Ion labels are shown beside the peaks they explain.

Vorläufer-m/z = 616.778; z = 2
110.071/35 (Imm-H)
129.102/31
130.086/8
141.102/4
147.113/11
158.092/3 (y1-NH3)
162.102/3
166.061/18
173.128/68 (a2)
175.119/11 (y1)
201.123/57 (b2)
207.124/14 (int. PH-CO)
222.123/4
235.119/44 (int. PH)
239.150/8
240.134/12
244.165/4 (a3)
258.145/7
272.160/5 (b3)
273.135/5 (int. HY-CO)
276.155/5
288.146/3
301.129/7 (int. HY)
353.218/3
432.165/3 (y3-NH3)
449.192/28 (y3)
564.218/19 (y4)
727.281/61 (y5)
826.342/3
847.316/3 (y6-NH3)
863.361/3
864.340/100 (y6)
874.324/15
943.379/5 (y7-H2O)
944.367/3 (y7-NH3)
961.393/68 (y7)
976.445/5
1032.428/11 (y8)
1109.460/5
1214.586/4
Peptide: SLAPHYDNC[Carbamidomethyl]R 0.99
Backbone bonds with an ion: 7 of 9 | Observed mass: 1231.541 Da | Cleavage: one end was not made by the enzyme

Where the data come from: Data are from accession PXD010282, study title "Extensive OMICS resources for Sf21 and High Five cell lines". The study covers Spodoptera frugiperda and Trichoplusia ni. Sample conditions: strain: Sf21; material: cells; extract: tryptic peptides, high pH reversed-phase prefractionated; method: MaxQuant Andromeda peak list, HCD FTMS. The enzyme used for digestion was trypsin. The software merged each recognised isotope cluster into one peak at charge 1.